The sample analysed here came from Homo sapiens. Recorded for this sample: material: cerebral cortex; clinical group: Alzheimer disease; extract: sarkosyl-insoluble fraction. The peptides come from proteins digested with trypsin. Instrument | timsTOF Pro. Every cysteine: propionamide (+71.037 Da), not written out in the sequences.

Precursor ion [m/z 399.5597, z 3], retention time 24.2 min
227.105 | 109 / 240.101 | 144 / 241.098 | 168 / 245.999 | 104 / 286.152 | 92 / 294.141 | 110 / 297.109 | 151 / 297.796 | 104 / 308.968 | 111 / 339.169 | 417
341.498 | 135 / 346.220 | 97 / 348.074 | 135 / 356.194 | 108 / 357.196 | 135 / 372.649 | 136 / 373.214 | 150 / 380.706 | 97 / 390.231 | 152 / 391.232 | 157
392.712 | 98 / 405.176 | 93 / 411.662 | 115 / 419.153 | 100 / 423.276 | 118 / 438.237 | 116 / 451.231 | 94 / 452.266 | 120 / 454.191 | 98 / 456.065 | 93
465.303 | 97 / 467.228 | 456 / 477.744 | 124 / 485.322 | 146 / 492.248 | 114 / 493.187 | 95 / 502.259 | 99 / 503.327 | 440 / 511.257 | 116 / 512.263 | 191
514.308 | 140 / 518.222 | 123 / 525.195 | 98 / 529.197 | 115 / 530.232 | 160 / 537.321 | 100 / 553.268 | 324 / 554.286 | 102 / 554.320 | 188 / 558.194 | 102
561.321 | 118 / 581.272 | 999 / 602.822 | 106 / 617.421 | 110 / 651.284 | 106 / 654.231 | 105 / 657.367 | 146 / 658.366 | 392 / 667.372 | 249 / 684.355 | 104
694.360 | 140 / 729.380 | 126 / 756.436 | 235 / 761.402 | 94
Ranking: no reliable match